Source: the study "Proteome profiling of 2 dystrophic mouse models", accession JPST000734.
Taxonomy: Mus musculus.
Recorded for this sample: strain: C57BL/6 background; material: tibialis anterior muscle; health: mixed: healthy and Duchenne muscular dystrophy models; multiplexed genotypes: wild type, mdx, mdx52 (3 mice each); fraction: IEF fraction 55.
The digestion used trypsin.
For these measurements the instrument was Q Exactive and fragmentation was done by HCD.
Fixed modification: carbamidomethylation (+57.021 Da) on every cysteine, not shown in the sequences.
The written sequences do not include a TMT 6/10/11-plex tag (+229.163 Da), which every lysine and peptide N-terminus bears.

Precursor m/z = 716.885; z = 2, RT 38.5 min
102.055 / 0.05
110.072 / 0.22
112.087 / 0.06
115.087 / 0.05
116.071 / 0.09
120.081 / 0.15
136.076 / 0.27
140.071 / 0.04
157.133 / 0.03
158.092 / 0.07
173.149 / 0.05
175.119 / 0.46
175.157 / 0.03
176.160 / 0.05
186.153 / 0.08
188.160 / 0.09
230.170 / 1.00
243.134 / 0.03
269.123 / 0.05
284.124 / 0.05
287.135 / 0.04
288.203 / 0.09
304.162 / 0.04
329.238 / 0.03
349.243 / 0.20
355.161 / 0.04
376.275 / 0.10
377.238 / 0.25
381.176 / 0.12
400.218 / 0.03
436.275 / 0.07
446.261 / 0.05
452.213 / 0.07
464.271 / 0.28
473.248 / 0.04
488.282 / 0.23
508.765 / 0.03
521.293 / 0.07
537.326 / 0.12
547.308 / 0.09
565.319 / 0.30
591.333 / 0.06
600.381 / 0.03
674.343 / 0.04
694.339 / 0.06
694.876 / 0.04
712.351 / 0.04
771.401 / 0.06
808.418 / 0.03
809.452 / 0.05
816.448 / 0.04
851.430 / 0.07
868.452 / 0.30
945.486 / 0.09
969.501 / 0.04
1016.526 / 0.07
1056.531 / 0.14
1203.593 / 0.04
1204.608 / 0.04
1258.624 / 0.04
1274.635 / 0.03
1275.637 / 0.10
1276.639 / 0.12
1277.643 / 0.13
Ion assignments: y1 +R (175.119); y2 +E (304.162); y4 +AL (488.282); y6 +GE (674.343); y7 +P (771.401); y8 +P (868.452); y9 +T (969.501); y10 +S (1056.531); b1 +F (377.238); b2 +S (464.271); b3 +T (565.319); b6 +PPG (816.448); b7 +E (945.486); b8 +A (1016.526); y1-NH3 (158.092); y2-NH3 (287.135); y3-NH3 (400.218); y8-NH3 (851.430); b2-H2O (446.261); b3-H2O (547.308); a1 (349.243); a2 (436.275); a3 (537.326); LE internal (243.134); PGE internal (284.124); PGEA internal (355.161); PPGE internal (381.176); PPGEA internal (452.213); imm. E (102.055); imm. R-NH3 (112.087); imm. F (120.081); intact tag (230.170)
Possible sequences: {"FSTPPGEALER": 0.99}
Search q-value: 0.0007
From protein: Isoform 3 of Titin (Ttn, A2ASS6-3)
Neutral mass: 1431.755 Da
Order taken from the database: none